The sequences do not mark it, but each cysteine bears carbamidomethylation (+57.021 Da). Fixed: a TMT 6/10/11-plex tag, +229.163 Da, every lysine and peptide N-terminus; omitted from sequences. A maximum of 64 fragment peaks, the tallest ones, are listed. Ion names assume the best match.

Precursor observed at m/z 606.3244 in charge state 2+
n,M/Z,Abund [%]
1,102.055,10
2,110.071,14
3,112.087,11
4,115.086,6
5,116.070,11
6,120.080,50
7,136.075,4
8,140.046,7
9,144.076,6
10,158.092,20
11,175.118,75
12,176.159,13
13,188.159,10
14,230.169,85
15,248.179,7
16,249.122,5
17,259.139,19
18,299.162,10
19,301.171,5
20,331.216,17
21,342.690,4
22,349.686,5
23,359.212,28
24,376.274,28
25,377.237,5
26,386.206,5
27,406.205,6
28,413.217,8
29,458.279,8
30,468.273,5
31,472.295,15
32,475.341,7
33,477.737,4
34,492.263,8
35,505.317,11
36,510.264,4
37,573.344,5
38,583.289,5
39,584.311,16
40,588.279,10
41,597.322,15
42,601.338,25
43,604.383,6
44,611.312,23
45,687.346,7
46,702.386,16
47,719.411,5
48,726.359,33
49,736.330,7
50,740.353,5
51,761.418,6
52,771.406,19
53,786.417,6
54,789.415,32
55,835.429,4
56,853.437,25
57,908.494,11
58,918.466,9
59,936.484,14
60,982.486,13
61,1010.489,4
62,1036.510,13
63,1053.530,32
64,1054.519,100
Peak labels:
* 175.118 = y1+ +R
* 510.264 = y4+ +SFT
* 611.312 = y5+ +T
* 740.353 = y6+ +E
* 853.437 = y7+ +L
* 359.212 = b1+ +E
* 472.295 = b2+ +L
* 601.338 = b3+ +E
* 702.386 = b4+ +T
* 789.415 = b5+ +S
* 936.484 = b6+ +F
* 158.092 = y1-NH3+
* 259.139 = y2-NH3+
* 406.205 = y3-NH3+
* 835.429 = y7-H2O+
* 771.406 = b5-H2O+
* 918.466 = b6-H2O+
* 331.216 = a1+
* 573.344 = a3+
* 761.418 = a5+
* 908.494 = a6+
* 597.322 = precursor-H2O++
* 249.122 = int FT
* 102.055 = imm. E
* 112.087 = imm. R-NH3
* 120.080 = imm. F
* 230.169 = whole tag
Best candidate: ELETSFTR (99%)
PTMs: only the fixed ones
Formula: C50[13C]4H87N12[15N]O18
Intensity explained: 55%
Bond coverage: 7 of 7
Protein: Delta(24)-sterol reductase (NEMVEDRAFT_v1g245603, A7SJ62)
Residues: 256-263
Measured neutral mass: 1210.634 Da

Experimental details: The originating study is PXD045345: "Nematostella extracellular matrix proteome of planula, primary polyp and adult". Sample: Nematostella vectensis. Sample conditions: material: decellularized mesoglea (extracellular matrix). Protease used: trypsin. Data acquired on Q Exactive.